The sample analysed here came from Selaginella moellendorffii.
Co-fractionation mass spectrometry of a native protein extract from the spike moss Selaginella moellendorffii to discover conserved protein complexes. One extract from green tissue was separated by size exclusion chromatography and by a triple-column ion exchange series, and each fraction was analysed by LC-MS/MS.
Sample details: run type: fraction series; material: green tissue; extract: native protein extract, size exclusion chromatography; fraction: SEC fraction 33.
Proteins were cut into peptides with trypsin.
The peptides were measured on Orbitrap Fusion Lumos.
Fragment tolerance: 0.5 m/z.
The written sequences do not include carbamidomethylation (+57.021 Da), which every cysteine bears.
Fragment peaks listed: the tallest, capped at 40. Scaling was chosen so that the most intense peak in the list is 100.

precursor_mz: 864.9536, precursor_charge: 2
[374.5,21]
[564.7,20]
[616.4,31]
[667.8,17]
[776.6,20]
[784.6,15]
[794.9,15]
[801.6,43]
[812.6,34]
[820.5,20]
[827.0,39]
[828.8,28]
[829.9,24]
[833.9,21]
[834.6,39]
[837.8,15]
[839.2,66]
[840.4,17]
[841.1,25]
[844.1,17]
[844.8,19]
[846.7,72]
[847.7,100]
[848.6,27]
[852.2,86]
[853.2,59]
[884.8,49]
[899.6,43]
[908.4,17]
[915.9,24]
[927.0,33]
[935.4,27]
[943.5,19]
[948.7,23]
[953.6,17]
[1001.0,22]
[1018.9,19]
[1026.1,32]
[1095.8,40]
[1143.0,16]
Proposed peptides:
* EGVSNFFATFIEVLR (highly likely)
Monoisotopic mass: 1727.8883 Da
Error: +2.5 ppm
Matched intensity: 12%
Measured neutral mass: 1727.893 Da
Assignments: b6-H2O = 616.4, y6 = 776.6, b9-H2O = 935.4, y8 = 948.7, b9 = 953.6, y9 = 1095.8